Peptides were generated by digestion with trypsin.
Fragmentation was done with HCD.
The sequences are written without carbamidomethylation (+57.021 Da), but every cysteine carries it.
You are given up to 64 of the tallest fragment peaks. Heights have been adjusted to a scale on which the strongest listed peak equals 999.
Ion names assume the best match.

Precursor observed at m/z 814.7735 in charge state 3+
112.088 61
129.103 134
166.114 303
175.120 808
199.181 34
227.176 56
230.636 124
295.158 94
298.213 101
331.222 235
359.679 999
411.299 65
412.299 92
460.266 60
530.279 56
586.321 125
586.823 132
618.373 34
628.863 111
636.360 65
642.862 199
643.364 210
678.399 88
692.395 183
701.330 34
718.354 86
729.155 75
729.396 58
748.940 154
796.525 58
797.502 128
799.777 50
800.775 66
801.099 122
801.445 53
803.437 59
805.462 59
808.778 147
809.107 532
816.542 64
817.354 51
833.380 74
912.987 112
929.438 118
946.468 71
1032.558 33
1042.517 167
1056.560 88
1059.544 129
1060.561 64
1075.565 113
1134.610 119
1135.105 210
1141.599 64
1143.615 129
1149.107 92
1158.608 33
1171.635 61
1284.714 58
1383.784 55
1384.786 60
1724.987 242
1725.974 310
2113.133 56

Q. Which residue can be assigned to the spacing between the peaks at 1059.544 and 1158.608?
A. Peak-to-peak difference 99.064; matches valine (V), residue mass 99.068.

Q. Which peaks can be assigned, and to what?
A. y1 (175.120), y2 (331.222), y2++ (166.114), y3 (460.266), y3++ (230.636), y4++ (295.158), y5 (718.354), y5++ (359.679), y6 (833.380), y7 (946.468), y8 (1059.544), y8++ (530.279), y9 (1158.608), y10++ (636.360), y14++ (912.987), b5 (618.373), b9 (1171.635), b9++ (586.321), b10 (1284.714), b10++ (642.862), b11 (1383.784), b11++ (692.395), b12++ (748.940), b14 (1724.987), b17++ (1056.560), b18++ (1134.610), y5-NH3 (701.330), y7-NH3 (929.438), y8-NH3 (1042.517), y9-NH3 (1141.599), y17-NH3++ (1075.565), y18-NH3++ (1149.107), p-H2O+++ (808.778), p-NH3+++ (809.107), LI-CO internal (199.181), LI internal (227.176), immonium R-NH3 (112.088), b9++ 13C (586.823), b10++ 13C (643.364), b18++ 13C (1135.105), b11 13C (1384.786)

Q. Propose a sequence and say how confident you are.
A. KFSVRYYLNLVLIDEEERR
Certainty: 99%

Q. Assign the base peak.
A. The signal at m/z 359.679 corresponds to y5++, namely the last 5 residues (EEERR), charge 2+.

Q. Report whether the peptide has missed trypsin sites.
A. 3, namely after K1, R5 and R18.

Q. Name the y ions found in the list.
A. y1, y2, y3, y4, y5, y6, y7, y8, y9, y10 and y14.

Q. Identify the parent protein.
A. Vacuolar protein sorting-associated protein 26B (VPS26B, Q4G0F5), residues 265 to 283.